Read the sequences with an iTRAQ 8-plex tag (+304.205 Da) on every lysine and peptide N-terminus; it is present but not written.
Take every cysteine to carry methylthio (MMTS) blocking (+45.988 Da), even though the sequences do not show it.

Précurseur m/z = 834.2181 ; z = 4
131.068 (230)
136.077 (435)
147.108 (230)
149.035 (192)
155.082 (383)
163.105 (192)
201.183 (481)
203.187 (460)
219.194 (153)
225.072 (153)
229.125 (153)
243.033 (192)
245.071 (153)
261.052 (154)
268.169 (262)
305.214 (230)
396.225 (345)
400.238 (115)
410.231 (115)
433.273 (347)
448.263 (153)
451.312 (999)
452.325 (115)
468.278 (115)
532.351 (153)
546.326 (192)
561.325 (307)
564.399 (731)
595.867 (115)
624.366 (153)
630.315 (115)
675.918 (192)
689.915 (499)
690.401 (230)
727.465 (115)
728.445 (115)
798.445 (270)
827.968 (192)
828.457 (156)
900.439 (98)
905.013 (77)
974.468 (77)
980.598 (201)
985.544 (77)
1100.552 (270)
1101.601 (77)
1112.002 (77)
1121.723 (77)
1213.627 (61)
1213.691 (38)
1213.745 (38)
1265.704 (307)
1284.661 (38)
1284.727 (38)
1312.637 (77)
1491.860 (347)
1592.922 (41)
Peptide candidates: {"QVEHPLLSGLLYPGLQALDEEYLK": "99%"}
PTMs: only the fixed ones
Molecular formula: C140[13C]14H245N35[15N]2O44
Theoretical neutral mass: 3332.8482 Da
Mass error: -1.5 ppm
Intensity explained: 50%
Cleavages seen: 13 of 23
Taxon: Homo sapiens
Precursor neutral mass: 3332.843 Da
Fragment assignments: imm(Y) 136.077; internal-PG 155.082; internal-PGLQ 396.225; b1 433.273; y1 451.312; internal-PLLSG 468.278; b7²⁺ 561.325; y2 564.399; b9-H2O²⁺ 624.366; b10²⁺ 689.915; y3 727.465; b4 798.445; b12²⁺ 827.968; b14²⁺ 905.013; y5 985.544; y6 1100.552; b9 1265.704; b11 1491.860

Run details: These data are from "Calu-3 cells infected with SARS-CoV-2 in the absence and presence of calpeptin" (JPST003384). Organism of origin: Homo sapiens. The sample: strain: Calu-3; material: cells. The digest was prepared with trypsin. Mass spectrometer used: TripleTOF 5600.